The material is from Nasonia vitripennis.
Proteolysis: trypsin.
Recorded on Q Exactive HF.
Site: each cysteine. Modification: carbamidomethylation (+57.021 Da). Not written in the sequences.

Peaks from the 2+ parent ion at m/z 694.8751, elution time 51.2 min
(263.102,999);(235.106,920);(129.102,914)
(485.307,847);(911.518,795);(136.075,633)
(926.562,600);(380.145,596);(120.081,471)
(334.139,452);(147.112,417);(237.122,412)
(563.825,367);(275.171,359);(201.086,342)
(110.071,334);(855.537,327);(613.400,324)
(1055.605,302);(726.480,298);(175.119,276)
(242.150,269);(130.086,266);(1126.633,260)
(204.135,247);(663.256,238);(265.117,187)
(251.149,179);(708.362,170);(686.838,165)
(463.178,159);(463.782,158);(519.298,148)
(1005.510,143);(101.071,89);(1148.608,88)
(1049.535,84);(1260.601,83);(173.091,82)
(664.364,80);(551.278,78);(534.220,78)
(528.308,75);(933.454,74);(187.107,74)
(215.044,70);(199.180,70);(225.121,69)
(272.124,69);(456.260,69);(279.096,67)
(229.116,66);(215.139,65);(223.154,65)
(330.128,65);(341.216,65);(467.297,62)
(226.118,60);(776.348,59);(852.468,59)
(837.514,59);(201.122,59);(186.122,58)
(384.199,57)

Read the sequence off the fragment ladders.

Given a precursor m/z of 694.8751 and a charge of 2+, the neutral mass equals 1387.736 Da.

y ladder (C-terminus first), start = water + proton (19.018):
y1 147.112: +128.094 = K
y2 204.135: +57.023 = G
y3 275.171: +71.036 = A
y5 485.307: +210.136 = maybe L/I + P; order not shown
y6 613.400: +128.093 = K
y7 726.480: +113.080 = L/I
y8 855.537: +129.057 = E
y9 926.562: +71.025 = A
y10 1055.605: +129.043 = E
y11 1126.633: +71.028 = A
Gap from the last y ion to MH+: 262.11 = maybe D + F; order not shown

The b series is read from the N-terminus and starts from a proton (1.007):
b2 263.102: +262.095 = maybe D + F, or M + M; order not shown
b3 334.139: +71.037 = A
b4 463.178: +129.039 = E
b5 534.220: +71.042 = A
b6 663.256: +129.036 = E
b7 776.348: +113.092 = L/I

Sequence with mass gaps: <gap 262.095>AEAELK<gap 210.136>AGK. Leu and Ile weigh the same, so both are written L.

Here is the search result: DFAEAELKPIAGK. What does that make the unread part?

262.095 = DF (calculated 262.095)
210.136 = PI (calculated 210.137)
Calculated mass 1387.735 Da; observed 1387.736 Da.

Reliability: confident
What each peak is:
263.10	b2
235.11	a2
129.10	y1-H2O
485.31	y5
926.56	y9
120.08	F immonium
334.14	b3
147.11	y1
563.83	y11 2+
275.17	y3
201.09	int. AE
855.54	y8
613.40	y6
1055.61	y10
726.48	y7
242.15	int. IAG
130.09	y1-NH3
1126.63	y11
204.14	y2
663.26	b6
463.18	b4
463.78	y9 2+
519.30	y10-H2O 2+
173.09	int. AE-CO
534.22	b5
528.31	y10 2+
187.11	y2-NH3
272.12	int. AEA
330.13	int. EAE
776.35	b7
837.51	y8-H2O
186.12	y2-H2O